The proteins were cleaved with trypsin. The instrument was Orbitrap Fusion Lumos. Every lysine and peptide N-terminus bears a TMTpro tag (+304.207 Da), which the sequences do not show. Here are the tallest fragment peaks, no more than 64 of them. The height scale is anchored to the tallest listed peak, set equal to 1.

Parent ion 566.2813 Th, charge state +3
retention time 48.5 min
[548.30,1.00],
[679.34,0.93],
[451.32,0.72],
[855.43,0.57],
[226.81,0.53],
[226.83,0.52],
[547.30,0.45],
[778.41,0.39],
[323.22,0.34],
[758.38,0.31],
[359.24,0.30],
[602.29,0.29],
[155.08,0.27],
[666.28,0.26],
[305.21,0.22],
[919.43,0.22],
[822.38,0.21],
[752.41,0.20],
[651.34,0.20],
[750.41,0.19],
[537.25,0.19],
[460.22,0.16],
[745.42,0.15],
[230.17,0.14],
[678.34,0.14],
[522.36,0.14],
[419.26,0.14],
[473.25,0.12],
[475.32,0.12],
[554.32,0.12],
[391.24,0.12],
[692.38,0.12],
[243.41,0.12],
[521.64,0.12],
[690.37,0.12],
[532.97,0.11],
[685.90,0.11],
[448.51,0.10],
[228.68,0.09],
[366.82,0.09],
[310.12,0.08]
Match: NEMVPGVEGGM(ox)TR
Match confidence: 99%
Error: -1.4 ppm | Cleavages seen: 7 of 12
Fragment ions:
  548.30 b2
  679.34 b3
  855.43 y9-CH4SO
  778.41 b4
  758.38 y8-CH4SO
  602.29 y6-CH4SO
  666.28 y6
  305.21 intact tag
  919.43 y9
  822.38 y8
  651.34 a3
  750.41 a4
  537.25 y5
  460.22 y9²⁺
  419.26 b1
  473.25 y5-CH4SO